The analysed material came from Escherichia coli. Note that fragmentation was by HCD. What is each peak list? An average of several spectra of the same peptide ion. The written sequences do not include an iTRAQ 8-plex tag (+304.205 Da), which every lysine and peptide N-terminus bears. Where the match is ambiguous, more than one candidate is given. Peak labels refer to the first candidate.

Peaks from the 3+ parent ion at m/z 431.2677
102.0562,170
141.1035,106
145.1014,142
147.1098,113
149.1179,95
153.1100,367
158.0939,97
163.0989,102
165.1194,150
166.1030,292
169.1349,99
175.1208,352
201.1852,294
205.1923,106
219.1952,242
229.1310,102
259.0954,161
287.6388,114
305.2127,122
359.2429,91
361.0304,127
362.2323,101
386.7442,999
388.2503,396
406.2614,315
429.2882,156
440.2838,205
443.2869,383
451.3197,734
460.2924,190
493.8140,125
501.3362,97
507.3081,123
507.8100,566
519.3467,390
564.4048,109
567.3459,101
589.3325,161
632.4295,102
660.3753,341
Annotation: 175.1208 (y1 +R), 359.2429 (y3 +LA), 460.2924 (y4 +T), 589.3325 (y5 +E), 660.3753 (y6 +A), 406.2614 (b1 +T), 519.3467 (b2 +L), 632.4295 (b3 +L), 158.0939 (y1-17), 229.1310 (y2-17), 501.3362 (b2-18), 102.0562 (immonium E), 305.2127 (tag ion)
Call: TLLAETLAR 0.99
Modified residues: only the fixed ones
Calculated mass: 1290.7814 Da
Residues whose order the peaks leave open: L7-A8